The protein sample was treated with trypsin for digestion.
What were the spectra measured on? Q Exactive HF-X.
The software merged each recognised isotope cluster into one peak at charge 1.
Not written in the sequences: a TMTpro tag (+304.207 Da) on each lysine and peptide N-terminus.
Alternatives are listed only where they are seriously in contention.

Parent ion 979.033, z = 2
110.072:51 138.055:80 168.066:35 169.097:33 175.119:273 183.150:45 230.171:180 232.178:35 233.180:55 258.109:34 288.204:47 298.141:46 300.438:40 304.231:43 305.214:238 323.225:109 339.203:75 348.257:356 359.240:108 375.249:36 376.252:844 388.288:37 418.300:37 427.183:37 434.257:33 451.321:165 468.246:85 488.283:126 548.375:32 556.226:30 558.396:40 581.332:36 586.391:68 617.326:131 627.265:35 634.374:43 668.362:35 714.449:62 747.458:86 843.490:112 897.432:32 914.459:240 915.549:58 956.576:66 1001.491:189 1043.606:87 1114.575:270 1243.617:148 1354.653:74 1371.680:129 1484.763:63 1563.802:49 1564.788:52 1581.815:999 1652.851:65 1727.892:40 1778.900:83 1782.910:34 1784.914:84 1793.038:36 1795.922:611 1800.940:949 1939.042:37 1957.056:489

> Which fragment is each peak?
175.119: y1 +R
288.204: y2 +L
359.240: y3 +A
488.283: y4 +E
617.326: y5 +E
914.459: y8 +PAE
1001.491: y9 +S
1114.575: y10 +L
1243.617: y11 +E
1371.680: y12 +Q
1484.763: y13 +L
1581.815: y14 +P
376.252: b1 +A
586.391: b3 +PL
714.449: b4 +Q
843.490: b5 +E
956.576: b6 +L
1043.606: b7 +S
897.432: y8-17
1354.653: y12-17
1563.802: y14-18
1564.788: y14-17
348.257: a1
558.396: a3
1957.056: parent
169.097: int. PA
258.109: int. QE
298.141: int. PAE
339.203: int. PLQ
427.183: int. PAEE
468.246: int. PLQE
556.226: int. PAEEE
581.332: int. PLQEL
627.265: int. PAEEEA
668.362: int. PLQELS
305.214: whole tag

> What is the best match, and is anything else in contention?
APLQELSPAEEEALR
Confidence: 99%
Other candidates: -

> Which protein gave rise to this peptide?
4-hydroxy-2-oxoglutarate aldolase, mitochondrial (HOGA1, Q86XE5), residues 304 to 318.

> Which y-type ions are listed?
y1, y2, y3, y4, y5, y8, y9, y10, y11, y12, y13 and y14.